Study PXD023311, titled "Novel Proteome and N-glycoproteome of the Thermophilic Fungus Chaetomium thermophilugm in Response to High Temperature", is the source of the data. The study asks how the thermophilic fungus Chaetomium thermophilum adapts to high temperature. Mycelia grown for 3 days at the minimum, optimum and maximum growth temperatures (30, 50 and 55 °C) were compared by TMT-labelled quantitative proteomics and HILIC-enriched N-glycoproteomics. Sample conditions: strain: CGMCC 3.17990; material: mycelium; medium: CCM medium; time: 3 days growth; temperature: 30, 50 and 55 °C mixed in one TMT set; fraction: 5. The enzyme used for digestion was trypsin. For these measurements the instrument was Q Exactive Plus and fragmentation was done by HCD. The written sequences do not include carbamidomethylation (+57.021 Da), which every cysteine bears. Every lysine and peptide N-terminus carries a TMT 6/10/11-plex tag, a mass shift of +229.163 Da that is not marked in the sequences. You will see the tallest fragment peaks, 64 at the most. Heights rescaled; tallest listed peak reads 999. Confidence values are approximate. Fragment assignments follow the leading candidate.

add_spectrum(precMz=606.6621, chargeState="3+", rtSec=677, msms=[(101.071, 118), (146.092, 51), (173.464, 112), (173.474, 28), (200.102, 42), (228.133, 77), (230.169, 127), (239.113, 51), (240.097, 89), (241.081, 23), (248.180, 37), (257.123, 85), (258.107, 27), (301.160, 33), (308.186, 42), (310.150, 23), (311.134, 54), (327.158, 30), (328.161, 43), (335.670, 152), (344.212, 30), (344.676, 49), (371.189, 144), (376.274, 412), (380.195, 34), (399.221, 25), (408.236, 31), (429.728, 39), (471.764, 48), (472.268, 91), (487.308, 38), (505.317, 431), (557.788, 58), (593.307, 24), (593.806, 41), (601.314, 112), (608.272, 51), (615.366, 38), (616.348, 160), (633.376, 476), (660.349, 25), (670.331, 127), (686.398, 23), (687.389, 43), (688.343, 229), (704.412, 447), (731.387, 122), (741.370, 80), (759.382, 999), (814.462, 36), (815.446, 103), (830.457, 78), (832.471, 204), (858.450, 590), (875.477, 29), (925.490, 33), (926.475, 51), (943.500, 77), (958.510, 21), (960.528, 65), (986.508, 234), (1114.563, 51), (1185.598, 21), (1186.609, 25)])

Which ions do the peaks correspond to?
m/z 101.071: imm Q
m/z 200.102: int(QA)
m/z 228.133: int(VQ)
m/z 230.169: whole tag
m/z 240.097: int(QE-H2O)
m/z 257.123: int(QQ)
m/z 258.107: int(QE)
m/z 308.186: y3-H2O^2
m/z 328.161: int(QQA)
m/z 344.212: b1
m/z 376.274: y1
m/z 471.764: y6-H2O^2
m/z 472.268: b2
m/z 487.308: y2-H2O
m/z 505.317: y2
m/z 601.314: b3
m/z 615.366: y3-H2O
m/z 616.348: y3-NH3
m/z 633.376: y3
m/z 660.349: a4
m/z 670.331: b4-H2O
m/z 686.398: y4-H2O
m/z 687.389: y4-NH3
m/z 688.343: b4
m/z 704.412: y4
m/z 731.387: a5
m/z 741.370: b5-H2O
m/z 759.382: b5
m/z 814.462: y5-H2O
m/z 815.446: y5-NH3
m/z 830.457: a6
m/z 832.471: y5
m/z 858.450: b6
m/z 943.500: y6-NH3
m/z 958.510: a7
m/z 960.528: y6
m/z 986.508: b7
m/z 1114.563: b8
m/z 1185.598: b9
m/z 1186.609: b9+i

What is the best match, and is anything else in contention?
NQESAVQQAQEK [confident, 99%]